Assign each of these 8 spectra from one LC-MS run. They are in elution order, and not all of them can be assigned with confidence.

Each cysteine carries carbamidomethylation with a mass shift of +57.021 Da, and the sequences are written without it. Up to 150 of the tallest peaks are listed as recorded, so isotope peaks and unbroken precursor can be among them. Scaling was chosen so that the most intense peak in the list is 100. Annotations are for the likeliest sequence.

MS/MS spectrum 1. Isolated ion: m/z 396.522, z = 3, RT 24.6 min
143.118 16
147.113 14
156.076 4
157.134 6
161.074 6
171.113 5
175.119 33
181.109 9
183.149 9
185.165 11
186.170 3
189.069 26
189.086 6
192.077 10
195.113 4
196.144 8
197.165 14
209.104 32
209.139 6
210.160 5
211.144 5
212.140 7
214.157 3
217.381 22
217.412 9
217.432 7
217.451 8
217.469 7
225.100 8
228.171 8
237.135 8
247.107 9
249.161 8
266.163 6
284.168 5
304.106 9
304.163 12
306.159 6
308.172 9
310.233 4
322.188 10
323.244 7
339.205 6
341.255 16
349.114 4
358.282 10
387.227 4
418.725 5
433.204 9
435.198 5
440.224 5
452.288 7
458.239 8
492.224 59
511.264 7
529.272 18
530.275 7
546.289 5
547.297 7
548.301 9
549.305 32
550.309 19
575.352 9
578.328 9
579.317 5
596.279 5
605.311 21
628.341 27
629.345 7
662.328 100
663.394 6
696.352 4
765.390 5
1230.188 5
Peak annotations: nothing assigned
Peptide matches: no peptide assigned
Neutral mass: 1186.544 Da

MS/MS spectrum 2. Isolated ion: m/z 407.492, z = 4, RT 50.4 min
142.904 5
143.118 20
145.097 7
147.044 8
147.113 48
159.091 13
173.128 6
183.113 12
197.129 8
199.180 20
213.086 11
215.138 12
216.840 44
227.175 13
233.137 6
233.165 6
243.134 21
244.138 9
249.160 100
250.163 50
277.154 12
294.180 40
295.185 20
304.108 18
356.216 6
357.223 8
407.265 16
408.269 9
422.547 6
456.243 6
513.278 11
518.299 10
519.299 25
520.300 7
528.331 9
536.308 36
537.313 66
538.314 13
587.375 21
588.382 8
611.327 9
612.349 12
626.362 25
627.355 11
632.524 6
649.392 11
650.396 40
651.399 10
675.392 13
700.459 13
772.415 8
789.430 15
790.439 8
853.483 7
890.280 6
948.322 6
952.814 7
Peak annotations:
* 147.113 = y1
* 528.331 = y4
* 675.392 = y5
* 789.430 = y6
* 612.349 = b6
* 772.415 = y6-17
* 537.313 = b5-18
* 538.314 = b5-18 M+1
* 790.439 = y6 M+1
Peptide matches:
1) VDRLAGIINFQRPK (likely)
Neutral mass: 1625.939 Da

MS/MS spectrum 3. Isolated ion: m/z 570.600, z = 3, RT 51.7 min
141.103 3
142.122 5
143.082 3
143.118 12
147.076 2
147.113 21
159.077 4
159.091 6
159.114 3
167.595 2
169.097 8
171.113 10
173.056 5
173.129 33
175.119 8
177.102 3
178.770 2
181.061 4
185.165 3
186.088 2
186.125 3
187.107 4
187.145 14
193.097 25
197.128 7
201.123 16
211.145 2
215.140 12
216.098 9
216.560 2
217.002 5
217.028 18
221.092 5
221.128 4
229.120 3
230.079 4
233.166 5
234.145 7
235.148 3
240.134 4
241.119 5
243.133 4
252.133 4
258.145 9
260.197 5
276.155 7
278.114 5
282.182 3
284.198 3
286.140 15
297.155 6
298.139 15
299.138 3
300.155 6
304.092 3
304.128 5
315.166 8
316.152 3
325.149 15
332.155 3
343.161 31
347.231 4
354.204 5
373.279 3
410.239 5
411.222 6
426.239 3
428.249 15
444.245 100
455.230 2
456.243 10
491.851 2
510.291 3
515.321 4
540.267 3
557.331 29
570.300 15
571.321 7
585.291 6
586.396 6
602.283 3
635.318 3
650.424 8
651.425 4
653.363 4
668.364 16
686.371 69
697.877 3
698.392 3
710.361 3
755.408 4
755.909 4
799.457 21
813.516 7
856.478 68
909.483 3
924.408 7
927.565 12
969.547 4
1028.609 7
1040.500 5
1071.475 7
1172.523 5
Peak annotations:
* 147.113 = y1
* 635.318 = y5
* 924.408 = y8
* 1071.475 = y9
* 1172.523 = y10
* 221.092 = b2
* 278.114 = b3
* 193.097 = a2
Peptide matches:
1) GYGFITFSDSECAKK (likely)
Neutral mass: 1708.778 Da

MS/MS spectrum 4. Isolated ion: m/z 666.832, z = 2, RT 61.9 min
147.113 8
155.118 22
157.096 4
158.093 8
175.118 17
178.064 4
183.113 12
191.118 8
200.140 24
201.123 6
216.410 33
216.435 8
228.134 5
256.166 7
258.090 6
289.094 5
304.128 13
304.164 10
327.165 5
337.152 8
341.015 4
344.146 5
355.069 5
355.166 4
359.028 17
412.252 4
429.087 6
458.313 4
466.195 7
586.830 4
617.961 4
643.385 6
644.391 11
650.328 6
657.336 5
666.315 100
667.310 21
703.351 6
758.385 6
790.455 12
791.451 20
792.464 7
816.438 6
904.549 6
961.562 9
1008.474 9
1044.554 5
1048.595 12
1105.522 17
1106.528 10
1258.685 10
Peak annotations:
* 175.118 = y1
* 657.336 = y5
* 758.385 = y6
* 1008.474 = y8
* 1105.522 = y9
* 228.134 = b2
* 158.093 = y1-17
* 200.140 = a2
* 1106.528 = y9 M+1
Peptide matches:
1) NLPSYTAYFTR (likely)
Neutral mass: 1331.649 Da

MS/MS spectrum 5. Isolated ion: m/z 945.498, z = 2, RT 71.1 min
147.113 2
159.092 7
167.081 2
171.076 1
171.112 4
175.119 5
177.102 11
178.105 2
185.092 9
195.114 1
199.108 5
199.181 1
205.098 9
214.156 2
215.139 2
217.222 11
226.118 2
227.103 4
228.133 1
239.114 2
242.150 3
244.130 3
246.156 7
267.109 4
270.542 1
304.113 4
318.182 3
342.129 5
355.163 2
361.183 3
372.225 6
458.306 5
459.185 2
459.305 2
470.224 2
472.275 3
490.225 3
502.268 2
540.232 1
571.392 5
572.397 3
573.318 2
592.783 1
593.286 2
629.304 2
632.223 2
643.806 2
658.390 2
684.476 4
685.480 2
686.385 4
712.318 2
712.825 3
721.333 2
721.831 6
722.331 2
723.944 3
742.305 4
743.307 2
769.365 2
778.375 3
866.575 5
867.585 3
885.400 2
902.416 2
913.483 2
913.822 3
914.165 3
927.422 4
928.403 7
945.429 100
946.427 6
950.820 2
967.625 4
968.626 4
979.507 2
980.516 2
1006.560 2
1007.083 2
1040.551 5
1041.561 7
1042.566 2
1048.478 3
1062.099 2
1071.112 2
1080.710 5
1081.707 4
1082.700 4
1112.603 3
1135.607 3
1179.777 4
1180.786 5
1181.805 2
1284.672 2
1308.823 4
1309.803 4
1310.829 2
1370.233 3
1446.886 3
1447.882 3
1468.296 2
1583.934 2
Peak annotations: nothing assigned
Peptide matches: none found
Neutral mass: 1888.981 Da

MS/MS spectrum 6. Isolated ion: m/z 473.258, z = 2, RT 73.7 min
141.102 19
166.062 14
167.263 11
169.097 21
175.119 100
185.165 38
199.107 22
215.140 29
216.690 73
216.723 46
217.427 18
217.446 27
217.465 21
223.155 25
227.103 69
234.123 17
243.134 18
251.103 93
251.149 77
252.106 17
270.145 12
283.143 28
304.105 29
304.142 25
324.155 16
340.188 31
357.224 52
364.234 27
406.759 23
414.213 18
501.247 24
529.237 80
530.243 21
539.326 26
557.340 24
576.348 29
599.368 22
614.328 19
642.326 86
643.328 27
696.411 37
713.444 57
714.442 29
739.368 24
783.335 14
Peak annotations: nothing assigned
Peptide matches: no peptide assigned
Neutral mass: 944.501 Da

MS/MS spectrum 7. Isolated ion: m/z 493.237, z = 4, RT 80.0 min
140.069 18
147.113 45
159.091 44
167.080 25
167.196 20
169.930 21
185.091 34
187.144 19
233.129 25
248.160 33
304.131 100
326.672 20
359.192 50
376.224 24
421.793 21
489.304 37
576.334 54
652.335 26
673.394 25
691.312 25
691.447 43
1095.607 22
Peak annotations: nothing assigned
Peptide matches: unknown
Neutral mass: 1968.919 Da

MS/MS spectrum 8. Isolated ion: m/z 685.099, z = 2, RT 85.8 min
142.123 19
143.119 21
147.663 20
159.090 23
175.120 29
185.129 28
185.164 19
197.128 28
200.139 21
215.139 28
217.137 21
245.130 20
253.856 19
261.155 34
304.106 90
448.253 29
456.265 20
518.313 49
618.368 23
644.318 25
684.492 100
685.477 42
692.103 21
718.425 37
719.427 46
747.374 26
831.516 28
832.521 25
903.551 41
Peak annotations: nothing assigned
Peptide matches: none found
Neutral mass: 1368.183 Da

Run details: The origin of the sample is Bos taurus. Frozen pituitary tissue was bead-homogenised and the protein extracted, then digested with the PreOmics iST kit. Label-free LC-MS/MS used an M-Class UPLC coupled to a Q Exactive HF-X in random order. Proteins were quantified with MaxQuant. Sample details: material: anterior pituitary; time: 21 weeks of age. Enzyme used for proteolysis: trypsin. Peptide fragmentation: HCD.